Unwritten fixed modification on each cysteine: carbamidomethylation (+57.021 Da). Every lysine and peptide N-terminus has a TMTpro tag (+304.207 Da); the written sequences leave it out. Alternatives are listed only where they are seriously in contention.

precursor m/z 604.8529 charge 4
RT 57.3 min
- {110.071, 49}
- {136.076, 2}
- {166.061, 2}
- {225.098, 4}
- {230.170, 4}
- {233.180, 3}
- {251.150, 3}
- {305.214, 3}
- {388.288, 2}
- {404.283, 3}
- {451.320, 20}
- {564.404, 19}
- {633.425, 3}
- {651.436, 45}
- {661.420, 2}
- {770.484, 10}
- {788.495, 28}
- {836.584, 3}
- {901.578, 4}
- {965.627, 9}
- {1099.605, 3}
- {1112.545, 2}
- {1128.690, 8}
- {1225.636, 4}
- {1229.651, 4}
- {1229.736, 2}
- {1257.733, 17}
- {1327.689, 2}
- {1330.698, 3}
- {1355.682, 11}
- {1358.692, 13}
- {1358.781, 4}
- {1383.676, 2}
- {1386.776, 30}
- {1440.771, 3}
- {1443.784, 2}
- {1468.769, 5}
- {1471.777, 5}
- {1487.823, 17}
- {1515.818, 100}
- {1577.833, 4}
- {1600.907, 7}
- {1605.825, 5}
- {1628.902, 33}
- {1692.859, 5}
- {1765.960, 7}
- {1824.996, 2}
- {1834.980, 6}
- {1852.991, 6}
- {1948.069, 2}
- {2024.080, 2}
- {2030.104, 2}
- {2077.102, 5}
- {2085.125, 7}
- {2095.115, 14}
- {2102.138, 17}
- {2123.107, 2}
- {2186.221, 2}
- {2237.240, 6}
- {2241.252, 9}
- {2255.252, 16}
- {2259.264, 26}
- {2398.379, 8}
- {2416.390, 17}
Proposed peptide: VKEYEEEIHSLK
Confidence: 99%
Modifications: only the fixed ones | Formula: C91[13C]21H181N19[15N]6O32 | Calculated monoisotopic mass: 2415.3831 Da | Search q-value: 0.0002 | Observed mass: 2415.382 Da | Stretches of unproven order: none
Annotated peaks: 110.071 (immonium H) | 136.076 (immonium Y) | 225.098 (HS internal) | 251.150 (IH internal) | 305.214 (whole tag) | 404.283 (b1) | 451.320 (y1) | 564.404 (y2) | 633.425 (y3-H2O) | 651.436 (y3) | 770.484 (y4-H2O) | 788.495 (y4) | 836.584 (b2) | 901.578 (y5) | 965.627 (b3) | 1128.690 (b4) | 1229.736 (a5) | 1257.733 (b5) | 1358.781 (a6) | 1386.776 (b6) | 1487.823 (a7) | 1515.818 (b7) | 1600.907 (a8) | 1628.902 (b8) | 1765.960 (b9) | 1824.996 (a10) | 1834.980 (b10-H2O) | 1852.991 (b10) | 1948.069 (b11-H2O) | 2416.390 (parent)

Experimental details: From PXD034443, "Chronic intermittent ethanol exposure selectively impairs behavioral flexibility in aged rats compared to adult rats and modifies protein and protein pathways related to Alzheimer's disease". Organism(s): Rattus norvegicus. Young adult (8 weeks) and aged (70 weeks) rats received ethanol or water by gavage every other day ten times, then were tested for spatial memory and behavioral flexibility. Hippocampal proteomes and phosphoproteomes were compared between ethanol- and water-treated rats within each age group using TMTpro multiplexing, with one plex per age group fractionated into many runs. Conditions of this sample: material: hippocampus; time: aged (70 weeks old at start); tmt mix: ethanol gavage and water gavage rats; fraction: 1. Enzyme: trypsin. These spectra were measured on Q Exactive HF.